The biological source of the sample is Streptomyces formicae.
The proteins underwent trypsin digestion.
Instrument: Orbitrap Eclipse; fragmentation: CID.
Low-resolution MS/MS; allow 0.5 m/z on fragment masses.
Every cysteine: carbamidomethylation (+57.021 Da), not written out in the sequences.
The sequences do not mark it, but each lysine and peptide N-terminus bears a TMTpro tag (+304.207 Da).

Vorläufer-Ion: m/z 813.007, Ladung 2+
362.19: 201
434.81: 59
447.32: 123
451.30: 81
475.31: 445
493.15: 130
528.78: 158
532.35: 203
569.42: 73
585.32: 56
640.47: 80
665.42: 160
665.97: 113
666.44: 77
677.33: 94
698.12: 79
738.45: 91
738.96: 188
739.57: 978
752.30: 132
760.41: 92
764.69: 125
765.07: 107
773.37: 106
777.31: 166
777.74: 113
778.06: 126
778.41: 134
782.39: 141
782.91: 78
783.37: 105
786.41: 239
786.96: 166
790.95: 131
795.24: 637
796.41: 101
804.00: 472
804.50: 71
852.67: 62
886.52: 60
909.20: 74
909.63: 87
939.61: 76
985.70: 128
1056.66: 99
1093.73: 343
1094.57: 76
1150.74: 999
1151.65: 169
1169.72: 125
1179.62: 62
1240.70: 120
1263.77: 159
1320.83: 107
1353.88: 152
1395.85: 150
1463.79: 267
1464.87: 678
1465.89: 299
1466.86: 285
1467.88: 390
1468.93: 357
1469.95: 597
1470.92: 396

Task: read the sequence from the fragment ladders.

Since the precursor at m/z 813.007 has charge 2+, its neutral mass is 1623.999 Da.

The y-ion series, read from the C-terminus, with a start of 19.018 (water plus a proton):
y ion 569.42: +550.40 = a stretch that the mass alone does not identify
y ion 640.47: +71.05 = A
y ion 739.57: +99.10 = V
y ion 852.67: +113.10 = L/I
y ion 939.61: +86.94 = S
y ion 1093.73: +154.12 = a gap (could be G + P, in either order)
y ion 1150.74: +57.01 = G
y ion 1263.77: +113.03 = L/I
Spacing between the final y ion and MH+: 361.24 = G with the terminal +304.21

The b ladder begins at 1.007 (a proton) and is read from the N-terminus:
b1 362.19: +361.18 = G with the terminal +304.21
b2 475.31: +113.12 = L/I
b3 532.35: +57.04 = G
b ion 773.37: +241.02 = a gap (could be L/I + Q, in either order)
b ion 886.52: +113.15 = L/I
b ion 985.70: +99.18 = V
b ion 1056.66: +70.96 = A
b ion 1169.72: +113.06 = L/I
b ion 1240.70: +70.98 = A
b ion 1353.88: +113.18 = L/I
From the end of the b ladder to the whole peptide (MH+, less water): 253.12 = a gap (could be P + R, in either order)

So far the sequence reads GLG[154.12]SLVALAL[253.12], with masses in place of the unread parts. Leu and Ile weigh the same, so both are written L.

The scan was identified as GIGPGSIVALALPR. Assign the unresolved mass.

154.12 = PG (calculated 154.074)
253.12 = PR (calculated 253.154)
Its calculated mass is 1624.000 Da, and the precursor gives 1623.999.

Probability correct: 99%
What each peak is:
ion	m/z
y(5)	569.42
y(6)	640.47
y(7)	739.57
y(8)	852.67
y(9)	939.61
y(11)	1093.73
y(12)	1150.74
y(13)	1263.77
b(1)	362.19
b(2)	475.31
b(3)	532.35
b(6)	773.37
b(7)	886.52
b(8)	985.70
b(9)	1056.66
b(10)	1169.72
b(11)	1240.70
b(12)	1353.88
a(2)	447.32
prec-H2O++	804.00
y(11) iso1	1094.57
y(12) iso1	1151.65